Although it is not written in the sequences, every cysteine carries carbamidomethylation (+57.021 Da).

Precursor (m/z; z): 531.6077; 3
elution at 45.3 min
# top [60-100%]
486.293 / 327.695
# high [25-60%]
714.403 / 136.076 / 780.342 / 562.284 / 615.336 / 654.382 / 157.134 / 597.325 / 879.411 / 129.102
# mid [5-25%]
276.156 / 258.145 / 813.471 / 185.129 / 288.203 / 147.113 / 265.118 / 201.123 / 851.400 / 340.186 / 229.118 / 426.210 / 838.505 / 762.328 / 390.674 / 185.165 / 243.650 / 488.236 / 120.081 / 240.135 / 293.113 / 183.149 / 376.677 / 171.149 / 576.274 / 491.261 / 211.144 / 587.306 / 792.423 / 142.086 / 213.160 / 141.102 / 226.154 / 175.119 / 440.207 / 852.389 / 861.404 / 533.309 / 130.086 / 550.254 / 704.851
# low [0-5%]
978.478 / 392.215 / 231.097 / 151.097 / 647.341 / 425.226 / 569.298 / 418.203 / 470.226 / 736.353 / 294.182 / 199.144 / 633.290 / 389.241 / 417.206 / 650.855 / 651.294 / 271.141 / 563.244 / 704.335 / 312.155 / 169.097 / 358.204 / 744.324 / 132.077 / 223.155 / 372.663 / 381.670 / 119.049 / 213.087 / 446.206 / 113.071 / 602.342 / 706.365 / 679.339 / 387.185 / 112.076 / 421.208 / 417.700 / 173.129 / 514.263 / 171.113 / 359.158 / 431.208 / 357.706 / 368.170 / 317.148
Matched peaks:
147.113,y1 +K
276.156,y2 +E
389.241,y3 +I
486.293,y4 +P
243.650,y4^2
615.336,y5 +E
714.403,y6 +V
357.706,y6^2
813.471,y7 +V
650.855,y11^2
293.113,b2 +YE
421.208,b3 +K
550.254,b4 +E
651.294,b5 +T
780.342,b6 +E
390.674,b6^2
879.411,b7 +V
440.207,b7^2
978.478,b8 +V
129.102,y1-H2O
130.086,y1-NH3
258.145,y2-H2O
597.325,y5-H2O
706.365,y12-H2O^2
633.290,b5-H2O
317.148,b5-H2O^2
762.328,b6-H2O
381.670,b6-H2O^2
861.404,b7-H2O
431.208,b7-H2O^2
265.118,a2
171.149,int VV-CO
183.149,int PI-CO
199.144,int VV
201.123,int EV-CO
211.144,int PI
213.087,int ET-H2O
229.118,int EV
231.097,int ET
340.186,int EPI
387.185,int EKE
488.236,int EKET
136.076,Y immonium
Peptide candidates:
  YEKETEVVEPIEK (99%)
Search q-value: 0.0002 | Neutral mass: 1591.801 Da | Stretches of unproven order: Y1-E2

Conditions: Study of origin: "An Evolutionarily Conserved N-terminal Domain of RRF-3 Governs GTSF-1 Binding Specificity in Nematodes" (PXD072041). The study covers Caenorhabditis briggsae and Pristionchus pacificus. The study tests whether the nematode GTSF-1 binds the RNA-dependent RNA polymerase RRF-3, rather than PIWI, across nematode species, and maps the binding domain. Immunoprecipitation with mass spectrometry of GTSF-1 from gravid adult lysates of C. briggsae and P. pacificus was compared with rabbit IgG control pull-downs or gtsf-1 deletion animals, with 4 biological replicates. Conditions of this sample: material: whole animals (gravid adults); genotype: wild type; treatment: IgG control (rabbit IgG); time: adult; extract: immunoprecipitation. Peptides were produced with trypsin as the protease. Which instrument and fragmentation? Q Exactive Plus and HCD.